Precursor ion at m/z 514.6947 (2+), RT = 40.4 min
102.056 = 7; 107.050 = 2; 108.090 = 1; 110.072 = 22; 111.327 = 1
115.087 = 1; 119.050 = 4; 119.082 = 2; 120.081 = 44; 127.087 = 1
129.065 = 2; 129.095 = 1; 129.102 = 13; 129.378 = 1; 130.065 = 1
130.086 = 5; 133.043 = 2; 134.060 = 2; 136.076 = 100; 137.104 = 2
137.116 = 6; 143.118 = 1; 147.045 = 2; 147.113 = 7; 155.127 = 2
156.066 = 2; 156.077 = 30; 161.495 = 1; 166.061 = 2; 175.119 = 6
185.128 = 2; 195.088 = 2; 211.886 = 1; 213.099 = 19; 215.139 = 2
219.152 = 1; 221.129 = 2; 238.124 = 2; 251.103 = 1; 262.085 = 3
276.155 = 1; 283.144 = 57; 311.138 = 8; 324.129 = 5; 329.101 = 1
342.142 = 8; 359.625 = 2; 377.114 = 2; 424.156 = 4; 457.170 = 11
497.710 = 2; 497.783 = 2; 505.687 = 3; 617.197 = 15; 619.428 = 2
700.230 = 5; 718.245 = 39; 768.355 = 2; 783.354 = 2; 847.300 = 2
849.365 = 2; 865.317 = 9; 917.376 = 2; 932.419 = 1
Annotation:
y1 +H	156.077
y2 +G	213.099
y3 +E	342.142
y4 +D	457.170
y5 +C[Carbamidomethyl]	617.197
y6 +T	718.245
y6 2+	359.625
y7 +F	865.317
b2 +YF	311.138
y2-H2O	195.088
y3-H2O	324.129
y6-H2O	700.230
y7-H2O	847.300
y7-H2O 2+	424.156
a2	283.144
precursor-H2O 2+	505.687
internal-TC[Carbamidomethyl]	262.085
internal-TC[Carbamidomethyl]D	377.114
Imm-E	102.056
Imm-H	110.072
Imm-F	120.081
Imm-C(cam)	133.043
Imm-Y	136.076
Proposed peptide: YFTC[Carbamidomethyl]DEGH (99%)
Modified residues: carbamidomethylation on C4
Elemental formula: C44H57N11O16S
Share of listed intensity explained: 81%
Taxon: Homo sapiens
Neutral mass: 1027.375 Da
Residues whose order the peaks leave open: none

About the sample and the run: The origin of the sample is Homo sapiens. Experimental condition: material: formalin-fixed paraffin-embedded tumor tissue; clinical group: diffuse large B-cell lymphoma; mixed: patient tumor and super-SILAC cell line standard; extract: tryptic peptides, strong anion exchange fractionation. Fragmentation was carried out by HCD.